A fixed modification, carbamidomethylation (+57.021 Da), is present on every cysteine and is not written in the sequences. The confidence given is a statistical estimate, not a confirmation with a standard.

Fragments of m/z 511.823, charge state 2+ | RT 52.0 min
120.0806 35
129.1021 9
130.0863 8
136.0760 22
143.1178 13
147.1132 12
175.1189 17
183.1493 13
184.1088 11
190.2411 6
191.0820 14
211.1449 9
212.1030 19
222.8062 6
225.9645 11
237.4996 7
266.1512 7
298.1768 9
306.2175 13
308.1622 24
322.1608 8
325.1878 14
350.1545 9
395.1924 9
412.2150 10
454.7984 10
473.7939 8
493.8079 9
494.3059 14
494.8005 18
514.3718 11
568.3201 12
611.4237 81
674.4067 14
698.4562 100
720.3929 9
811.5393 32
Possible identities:
- NPLSPLLLR	confident, 99%
PTMs: none | Monoisotopic mass: 1021.6284 Da | Backbone bonds with an ion: 6 of 8 | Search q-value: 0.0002 | Measured neutral mass: 1021.631 Da
Fragment ions:
mz,ion
175.1189,y1
514.3718,y4
611.4237,y5
306.2175,y5 2+
698.4562,y6
811.5393,y7
454.7984,y8 2+
212.1030,b2
325.1878,b3
412.2150,b4
308.1622,b3-NH3
395.1924,b4-NH3
184.1088,a2
183.1493,internal PL-CO
211.1449,internal PL
298.1768,internal PLS

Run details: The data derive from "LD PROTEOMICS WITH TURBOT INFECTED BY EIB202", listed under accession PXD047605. The sample comes from Scophthalmus maximus. Experimental condition: material: liver lipid droplets; time: 48 hours post-injection; treatment: PBS injection (control). Proteins were subjected to digestion with trypsin. Acquired on Q Exactive HF with HCD.